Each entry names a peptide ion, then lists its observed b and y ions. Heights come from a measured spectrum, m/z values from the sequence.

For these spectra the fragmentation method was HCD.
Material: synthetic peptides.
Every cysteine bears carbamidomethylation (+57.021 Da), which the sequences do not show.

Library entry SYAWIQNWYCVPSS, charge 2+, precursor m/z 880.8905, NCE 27
x: 193.082; h: 4; annotation: y2
x: 251.103; h: 5; annotation: b2
x: 290.135; h: 100; annotation: y3
x: 322.140; h: 6; annotation: b3
x: 389.203; h: 8; annotation: y4
x: 508.219; h: 7; annotation: b4
x: 549.234; h: 1; annotation: y5
x: 621.303; h: 5; annotation: b5
x: 712.297; h: 3; annotation: y6
x: 749.362; h: 3; annotation: b6
x: 863.405; h: 5; annotation: b7
x: 1049.484; h: 5; annotation: b8
x: 1140.478; h: 1; annotation: y9
x: 1212.547; h: 4; annotation: b9
x: 1372.578; h: 2; annotation: b10
x: 1471.646; h: 3; annotation: b11

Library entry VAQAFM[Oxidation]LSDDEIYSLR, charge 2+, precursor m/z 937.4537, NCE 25
x: 171.113; h: 8; annotation: b2
x: 175.119; h: 12; annotation: y1
x: 288.203; h: 11; annotation: y2
x: 299.171; h: 43; annotation: b3
x: 370.208; h: 32; annotation: b4
x: 375.235; h: 43; annotation: y3
x: 517.277; h: 21; annotation: b5
x: 538.298; h: 52; annotation: y4
x: 651.382; h: 14; annotation: y5
x: 664.312; h: 29; annotation: b6
x: 679.319; h: 5; annotation: y11++
x: 752.853; h: 8; annotation: y12++
x: 777.396; h: 30; annotation: b7
x: 780.425; h: 10; annotation: y6
x: 788.372; h: 6; annotation: y13++
x: 852.401; h: 50; annotation: y14++
x: 864.428; h: 8; annotation: b8
x: 887.919; h: 12; annotation: y15++
x: 895.452; h: 17; annotation: y7
x: 979.455; h: 6; annotation: b9
x: 1010.479; h: 32; annotation: y8
x: 1094.482; h: 3; annotation: b10
x: 1097.511; h: 100; annotation: y9
x: 1210.595; h: 59; annotation: y10
x: 1223.525; h: 7; annotation: b11
x: 1336.609; h: 10; annotation: b12
x: 1357.630; h: 49; annotation: y11
x: 1499.672; h: 6; annotation: b13
x: 1504.699; h: 30; annotation: y12
x: 1575.736; h: 18; annotation: y13
x: 1586.704; h: 1; annotation: b14

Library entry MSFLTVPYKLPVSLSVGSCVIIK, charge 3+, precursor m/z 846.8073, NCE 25
x: 147.113; h: 8; annotation: y1
x: 260.197; h: 10; annotation: y2
x: 366.148; h: 11; annotation: b3
x: 479.232; h: 9; annotation: b4
x: 580.280; h: 9; annotation: b5
x: 639.352; h: 6; annotation: b11++
x: 679.348; h: 18; annotation: b6
x: 679.889; h: 13; annotation: y13++
x: 688.886; h: 5; annotation: b12++
x: 719.412; h: 19; annotation: y6
x: 776.433; h: 91; annotation: y7
x: 788.944; h: 6; annotation: b14++
x: 832.460; h: 9; annotation: b15++
x: 875.502; h: 31; annotation: y8
x: 930.537; h: 100; annotation: y17++
x: 962.534; h: 53; annotation: y9
x: 980.071; h: 19; annotation: y18++
x: 1030.595; h: 29; annotation: y19++
x: 1075.618; h: 7; annotation: y10
x: 1087.137; h: 9; annotation: y20++
x: 1162.650; h: 15; annotation: y11
x: 1180.643; h: 14; annotation: b10
x: 1358.771; h: 25; annotation: y13